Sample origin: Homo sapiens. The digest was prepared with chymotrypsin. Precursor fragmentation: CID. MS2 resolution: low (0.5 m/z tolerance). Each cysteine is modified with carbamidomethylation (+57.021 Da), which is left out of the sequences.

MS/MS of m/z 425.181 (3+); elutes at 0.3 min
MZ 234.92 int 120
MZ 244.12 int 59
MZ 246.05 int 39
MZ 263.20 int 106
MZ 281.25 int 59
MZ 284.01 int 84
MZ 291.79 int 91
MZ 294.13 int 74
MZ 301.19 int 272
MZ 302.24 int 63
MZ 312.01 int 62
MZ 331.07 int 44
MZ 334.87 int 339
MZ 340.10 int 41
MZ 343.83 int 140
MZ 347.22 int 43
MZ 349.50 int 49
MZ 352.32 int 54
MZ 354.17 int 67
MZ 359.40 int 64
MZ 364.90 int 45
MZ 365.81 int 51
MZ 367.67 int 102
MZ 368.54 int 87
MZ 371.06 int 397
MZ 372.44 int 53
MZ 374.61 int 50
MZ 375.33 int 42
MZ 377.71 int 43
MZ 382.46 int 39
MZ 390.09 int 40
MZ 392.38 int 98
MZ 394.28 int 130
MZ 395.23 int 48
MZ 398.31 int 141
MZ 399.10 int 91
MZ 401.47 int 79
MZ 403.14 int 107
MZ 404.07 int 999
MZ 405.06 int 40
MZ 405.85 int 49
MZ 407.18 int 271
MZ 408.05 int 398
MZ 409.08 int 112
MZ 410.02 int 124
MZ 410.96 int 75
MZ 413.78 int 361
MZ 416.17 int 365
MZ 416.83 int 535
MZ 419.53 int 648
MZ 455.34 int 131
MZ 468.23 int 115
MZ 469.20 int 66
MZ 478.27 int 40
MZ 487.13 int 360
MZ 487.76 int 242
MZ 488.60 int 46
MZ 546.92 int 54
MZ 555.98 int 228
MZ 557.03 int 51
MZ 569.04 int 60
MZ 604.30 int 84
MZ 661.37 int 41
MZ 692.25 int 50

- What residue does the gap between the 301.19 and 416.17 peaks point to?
  The difference is 114.98, which corresponds to aspartate (D), residue mass 115.03.

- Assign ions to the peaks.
  - 371.06: y3 +KSH
- 468.23: y4 +P
- 234.92: y4^2+
- 291.79: y5^2+ +N
- 487.13: y8^2+ +DM[Oxidation]E
- 555.98: y9^2+ +H
- 301.19: b2 +YH
- 416.17: b3 +D
- 692.25: b5 +M[Oxidation]E
- 404.07: b6^2+ +N
- 419.53: parent-H2O^3+

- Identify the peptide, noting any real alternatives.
  YHDM[Oxidation]ENPKSH - secure, 99%